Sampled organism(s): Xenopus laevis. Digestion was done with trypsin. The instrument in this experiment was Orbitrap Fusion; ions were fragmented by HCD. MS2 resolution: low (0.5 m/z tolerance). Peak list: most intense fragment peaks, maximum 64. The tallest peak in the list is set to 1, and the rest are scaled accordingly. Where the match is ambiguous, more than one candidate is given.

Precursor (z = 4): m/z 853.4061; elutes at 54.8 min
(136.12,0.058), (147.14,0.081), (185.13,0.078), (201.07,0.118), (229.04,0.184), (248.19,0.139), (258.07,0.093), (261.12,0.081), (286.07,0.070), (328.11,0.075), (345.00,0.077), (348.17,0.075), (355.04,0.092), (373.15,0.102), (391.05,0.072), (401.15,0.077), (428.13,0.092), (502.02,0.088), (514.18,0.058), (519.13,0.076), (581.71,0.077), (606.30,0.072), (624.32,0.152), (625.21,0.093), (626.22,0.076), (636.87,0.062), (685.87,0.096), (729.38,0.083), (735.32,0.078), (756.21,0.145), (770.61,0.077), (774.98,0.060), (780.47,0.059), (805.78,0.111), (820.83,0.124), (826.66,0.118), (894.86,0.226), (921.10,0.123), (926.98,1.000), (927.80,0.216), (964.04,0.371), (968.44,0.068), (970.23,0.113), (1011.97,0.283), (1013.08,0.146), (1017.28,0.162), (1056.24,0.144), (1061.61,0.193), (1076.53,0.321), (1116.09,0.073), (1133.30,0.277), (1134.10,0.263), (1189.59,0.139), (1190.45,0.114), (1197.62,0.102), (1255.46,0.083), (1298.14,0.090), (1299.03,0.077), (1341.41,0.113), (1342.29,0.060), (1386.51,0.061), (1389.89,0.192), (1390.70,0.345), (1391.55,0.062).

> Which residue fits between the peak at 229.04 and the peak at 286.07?
The two peaks differ by 57.03; this matches glycine (G), residue mass 57.02.

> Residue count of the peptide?
Its length is 32 residues.

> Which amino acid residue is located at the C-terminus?
That is lysine (K).

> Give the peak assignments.
y1+ +K at 147.14 | y2+ +T at 248.19 | y5+ +ATV at 519.13 | y6+ +S at 606.30 | y18++ at 968.44 | y19++ +S at 1011.97 | y20++ +E at 1076.53 | y21++ +L at 1133.30 | y22++ +I at 1189.59 | y25++ +SSE at 1341.41 | y26++ +P at 1389.89 | y26+++ at 926.98 | y30+++ at 1061.61 | b2+ +LD at 229.04 | b3+ +G at 286.07 | b4+ +S at 373.15 | y27-H2O+++ at 964.04 | b4-H2O+ at 355.04 | a2+ at 201.07 | a3+ at 258.07 | imm. Y at 136.12

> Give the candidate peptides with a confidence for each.
LDGSMEPSSEILESSSHDRQVGAQTYSATVTK
How sure: 99%

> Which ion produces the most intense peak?
The signal at m/z 926.98 corresponds to y26+++, namely the last 26 residues (PSSEILESSSHDRQVGAQTYSATVTK), charge 3+.

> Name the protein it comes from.
WD repeat domain phosphoinositide-interacting protein 2 (wipi2, Q7ZWU5), residues 357 to 388 (shared; other genes: 1).